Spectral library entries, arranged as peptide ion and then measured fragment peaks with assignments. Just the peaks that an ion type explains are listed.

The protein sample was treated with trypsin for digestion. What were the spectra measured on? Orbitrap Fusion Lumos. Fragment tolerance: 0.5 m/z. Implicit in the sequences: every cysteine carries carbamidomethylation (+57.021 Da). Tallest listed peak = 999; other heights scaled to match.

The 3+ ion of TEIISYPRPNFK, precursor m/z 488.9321
129.1 [115] y1-H2O
136.0 [192] imm(Y)
147.1 [129] y1
203.1 [998] a2
231.2 [665] b2
379.6 [131] y6 2+
461.3 [220] y7 2+
504.7 [324] y8 2+
561.3 [464] y9 2+
617.6 [360] y10 2+
758.4 [999] y6
759.5 [96] y6 13C
921.5 [179] y7
1008.5 [189] y8
Probability correct: 99%

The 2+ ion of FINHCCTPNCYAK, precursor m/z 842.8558
110.1 [554] imm(H)
129.1 [272] y1-H2O
136.1 [838] imm(Y)
147.2 [455] y1
218.2 [666] y2
233.2 [949] a2
261.1 [299] b2
381.2 [470] y3
512.3 [191] b4
572.7 [310] b9 2+
638.3 [275] y5-NH3
672.3 [567] b5
712.7 [476] y11 2+
752.4 [999] y6
853.4 [232] y7
933.4 [452] b7
Probability correct: 99%